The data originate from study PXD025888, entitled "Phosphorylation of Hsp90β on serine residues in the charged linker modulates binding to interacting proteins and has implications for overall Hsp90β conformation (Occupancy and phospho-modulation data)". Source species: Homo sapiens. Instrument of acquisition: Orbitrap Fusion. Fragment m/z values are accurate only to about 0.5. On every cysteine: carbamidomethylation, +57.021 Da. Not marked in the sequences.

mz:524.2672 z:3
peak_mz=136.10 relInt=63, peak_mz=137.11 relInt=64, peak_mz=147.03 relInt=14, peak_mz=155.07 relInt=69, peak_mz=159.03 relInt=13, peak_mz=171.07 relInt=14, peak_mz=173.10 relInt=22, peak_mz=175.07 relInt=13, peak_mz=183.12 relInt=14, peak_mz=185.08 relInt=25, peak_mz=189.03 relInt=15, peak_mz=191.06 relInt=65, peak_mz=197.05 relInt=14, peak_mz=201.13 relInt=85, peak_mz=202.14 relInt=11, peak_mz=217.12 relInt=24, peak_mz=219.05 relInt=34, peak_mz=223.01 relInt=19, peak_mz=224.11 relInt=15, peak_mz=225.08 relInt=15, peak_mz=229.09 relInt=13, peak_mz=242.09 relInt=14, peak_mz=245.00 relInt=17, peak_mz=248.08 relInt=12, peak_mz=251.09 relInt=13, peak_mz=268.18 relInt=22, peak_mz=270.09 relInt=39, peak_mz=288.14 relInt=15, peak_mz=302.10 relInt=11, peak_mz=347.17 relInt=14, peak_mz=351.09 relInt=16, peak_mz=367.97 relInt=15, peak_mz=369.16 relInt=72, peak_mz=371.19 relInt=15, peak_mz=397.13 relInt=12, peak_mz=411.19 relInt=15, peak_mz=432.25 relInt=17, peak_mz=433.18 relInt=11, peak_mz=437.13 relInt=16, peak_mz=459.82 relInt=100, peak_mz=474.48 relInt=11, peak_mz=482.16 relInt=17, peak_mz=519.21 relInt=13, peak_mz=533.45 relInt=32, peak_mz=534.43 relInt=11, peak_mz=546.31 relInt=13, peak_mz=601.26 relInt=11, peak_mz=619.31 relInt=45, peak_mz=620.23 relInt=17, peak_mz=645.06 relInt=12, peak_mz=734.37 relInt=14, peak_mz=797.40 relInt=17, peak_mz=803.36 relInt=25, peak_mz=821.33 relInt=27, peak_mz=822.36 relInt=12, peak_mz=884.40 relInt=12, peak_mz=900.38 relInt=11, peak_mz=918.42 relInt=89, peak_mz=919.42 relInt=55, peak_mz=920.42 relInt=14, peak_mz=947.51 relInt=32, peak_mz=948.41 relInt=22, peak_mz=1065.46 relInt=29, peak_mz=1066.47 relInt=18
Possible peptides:
#1 FASTVFPSDHIPSR[+10.0083], 99%
Formula: C65[13C]6H105N15[15N]4O21
Calculated mass: 1569.7815 Da
Mass error: -1.1 ppm
Measured neutral mass: 1569.780 Da
Peak annotations: 185.08 -> y1, 369.16 -> y3, 482.16 -> y4, 619.31 -> y5, 734.37 -> y6, 821.33 -> y7, 411.19 -> y7++, 918.42 -> y8, 459.82 -> y8++, 1065.46 -> y9, 533.45 -> y9++, 219.05 -> b2, 601.26 -> y5-H2O, 201.13 -> b2-H2O, 191.06 -> a2, 620.23 -> y5 iso1, 822.36 -> y7 iso1, 919.42 -> y8 iso1, 1066.47 -> y9 iso1